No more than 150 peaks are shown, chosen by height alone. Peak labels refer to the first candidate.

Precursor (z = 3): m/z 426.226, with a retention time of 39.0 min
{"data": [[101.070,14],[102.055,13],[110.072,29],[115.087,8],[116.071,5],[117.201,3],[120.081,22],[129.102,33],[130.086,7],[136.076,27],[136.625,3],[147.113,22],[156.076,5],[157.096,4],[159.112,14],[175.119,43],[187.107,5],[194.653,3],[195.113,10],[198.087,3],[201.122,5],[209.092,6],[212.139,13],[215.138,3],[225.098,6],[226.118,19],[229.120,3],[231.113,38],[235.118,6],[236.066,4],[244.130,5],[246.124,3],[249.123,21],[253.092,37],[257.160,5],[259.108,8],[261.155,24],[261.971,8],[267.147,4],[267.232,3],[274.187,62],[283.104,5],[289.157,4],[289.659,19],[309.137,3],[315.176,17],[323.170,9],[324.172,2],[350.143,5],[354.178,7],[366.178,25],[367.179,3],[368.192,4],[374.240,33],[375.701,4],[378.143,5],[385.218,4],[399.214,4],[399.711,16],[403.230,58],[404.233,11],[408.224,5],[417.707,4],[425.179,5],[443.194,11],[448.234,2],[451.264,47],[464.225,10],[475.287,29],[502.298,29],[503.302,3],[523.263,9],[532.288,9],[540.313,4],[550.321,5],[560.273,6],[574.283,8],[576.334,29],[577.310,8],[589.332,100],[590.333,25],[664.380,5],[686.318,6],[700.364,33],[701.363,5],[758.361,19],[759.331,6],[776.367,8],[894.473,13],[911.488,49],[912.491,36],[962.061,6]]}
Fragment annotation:
* 101.070 = imm Q
* 102.055 = imm E
* 110.072 = imm H
* 175.119 = y1+
* 201.122 = a2+
* 229.120 = b2+
* 257.160 = y2-NH3+
* 274.187 = y2+
* 323.170 = internal PPQ
* 324.172 = internal PPQ 13C
* 366.178 = b3+
* 367.179 = b3+ 13C
* 385.218 = y3-H2O+
* 399.214 = y7-NH3++
* 403.230 = y3+
* 404.233 = y3+ 13C
* 502.298 = y4+
* 503.302 = y4+ 13C
* 532.288 = a5+
* 560.273 = b5+
* 589.332 = y5+
* 590.333 = y5+ 13C
* 700.364 = y6-NH3+
* 701.363 = y6-NH3+ 13C
* 894.473 = y8-NH3+
* 911.488 = y8+
* 912.491 = y8+ 13C
Suggested sequence: LDHPPQSVEVR
Match probability: 99%
Alternative assignments: none in contention
Elemental formula: C55H89N17O18
Intensity explained: 45%
Organism: Drosophila melanogaster
Measured neutral mass: 1275.656 Da
Residues the ladder does not order: L1-D2

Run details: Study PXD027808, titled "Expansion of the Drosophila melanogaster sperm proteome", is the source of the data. The sample originates from Drosophila melanogaster. Recorded for this sample: strain: w1118; material: sperm from seminal vesicles; time: 7 days old; medium: cornmeal medium. The proteins were cleaved with trypsin. These spectra were measured on Q Exactive.